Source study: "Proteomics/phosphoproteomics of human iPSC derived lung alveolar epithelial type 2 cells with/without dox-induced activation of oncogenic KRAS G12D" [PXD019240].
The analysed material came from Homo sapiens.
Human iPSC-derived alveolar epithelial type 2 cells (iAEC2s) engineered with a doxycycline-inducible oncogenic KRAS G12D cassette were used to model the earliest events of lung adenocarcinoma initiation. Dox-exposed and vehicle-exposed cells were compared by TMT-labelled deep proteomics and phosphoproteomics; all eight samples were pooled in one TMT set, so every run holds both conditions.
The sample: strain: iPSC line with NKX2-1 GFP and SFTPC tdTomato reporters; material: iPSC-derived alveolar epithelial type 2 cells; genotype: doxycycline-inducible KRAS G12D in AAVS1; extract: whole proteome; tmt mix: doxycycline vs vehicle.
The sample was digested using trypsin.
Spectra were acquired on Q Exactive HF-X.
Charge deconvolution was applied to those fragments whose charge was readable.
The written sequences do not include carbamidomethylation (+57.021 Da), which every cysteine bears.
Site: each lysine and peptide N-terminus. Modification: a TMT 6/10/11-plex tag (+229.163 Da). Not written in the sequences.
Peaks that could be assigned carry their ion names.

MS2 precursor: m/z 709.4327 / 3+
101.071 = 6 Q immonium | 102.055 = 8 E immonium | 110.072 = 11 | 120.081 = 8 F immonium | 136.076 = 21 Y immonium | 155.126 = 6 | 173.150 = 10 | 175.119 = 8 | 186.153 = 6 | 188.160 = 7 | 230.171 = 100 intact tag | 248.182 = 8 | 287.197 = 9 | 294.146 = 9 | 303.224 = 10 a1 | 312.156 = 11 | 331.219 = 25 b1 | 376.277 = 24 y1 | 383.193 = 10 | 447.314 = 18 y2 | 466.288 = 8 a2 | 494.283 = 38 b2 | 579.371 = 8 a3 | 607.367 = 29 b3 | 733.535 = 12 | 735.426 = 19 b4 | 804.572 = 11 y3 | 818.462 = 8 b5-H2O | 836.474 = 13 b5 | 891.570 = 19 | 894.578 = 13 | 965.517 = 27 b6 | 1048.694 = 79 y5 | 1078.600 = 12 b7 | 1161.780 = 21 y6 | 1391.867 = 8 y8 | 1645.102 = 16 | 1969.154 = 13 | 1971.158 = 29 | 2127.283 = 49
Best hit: TYIQTELPFKAK, confident, 99%
Calculated mass: 2125.2756 Da | Precursor error: +0.3 ppm | Backbone bonds with an ion: 10 of 11 | Measured neutral mass: 2125.276 Da